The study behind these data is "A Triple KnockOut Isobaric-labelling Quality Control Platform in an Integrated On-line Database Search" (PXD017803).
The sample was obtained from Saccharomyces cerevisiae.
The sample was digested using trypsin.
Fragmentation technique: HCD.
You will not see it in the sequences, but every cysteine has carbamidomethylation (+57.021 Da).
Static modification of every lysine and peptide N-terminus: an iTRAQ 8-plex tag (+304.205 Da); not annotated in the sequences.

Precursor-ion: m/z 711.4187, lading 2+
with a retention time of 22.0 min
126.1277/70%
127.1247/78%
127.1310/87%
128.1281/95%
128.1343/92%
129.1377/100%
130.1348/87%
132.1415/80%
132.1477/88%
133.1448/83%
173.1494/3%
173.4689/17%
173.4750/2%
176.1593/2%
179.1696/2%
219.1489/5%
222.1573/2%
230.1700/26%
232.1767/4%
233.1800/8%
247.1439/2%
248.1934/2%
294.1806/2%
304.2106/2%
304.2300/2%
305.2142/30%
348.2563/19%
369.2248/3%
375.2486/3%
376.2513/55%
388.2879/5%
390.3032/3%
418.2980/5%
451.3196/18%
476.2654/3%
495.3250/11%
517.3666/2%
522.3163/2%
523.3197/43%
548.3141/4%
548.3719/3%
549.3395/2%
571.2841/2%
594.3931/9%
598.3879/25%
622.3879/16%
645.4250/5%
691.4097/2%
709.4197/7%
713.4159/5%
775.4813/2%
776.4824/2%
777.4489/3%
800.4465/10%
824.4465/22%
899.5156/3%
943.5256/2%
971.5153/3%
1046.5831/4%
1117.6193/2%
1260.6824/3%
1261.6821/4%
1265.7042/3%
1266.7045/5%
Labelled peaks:
- 451.3196: y1
- 598.3879: y2
- 713.4159: y3
- 800.4465: y4
- 899.5156: y5
- 1046.5831: y6
- 376.2513: b1
- 523.3197: b2
- 622.3879: b3
- 709.4197: b4
- 824.4465: b5
- 971.5153: b6
- 691.4097: b4-18
- 348.2563: a1
- 495.3250: a2
- 594.3931: a3
- 943.5256: a6
- 305.2142: tag ion
Rank 1: AFVSDFK (confidence 0.99)
PTMs: only the fixed ones; Chemical formula: C53[13C]14H104N14[15N]2O17; Mass error: +3.7 ppm; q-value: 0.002; From protein: V-type proton ATPase subunit C (VMA5, P31412); Residues: 43-49; Organism: Saccharomyces cerevisiae; Measured neutral mass: 1420.823 Da; Order taken from the database: none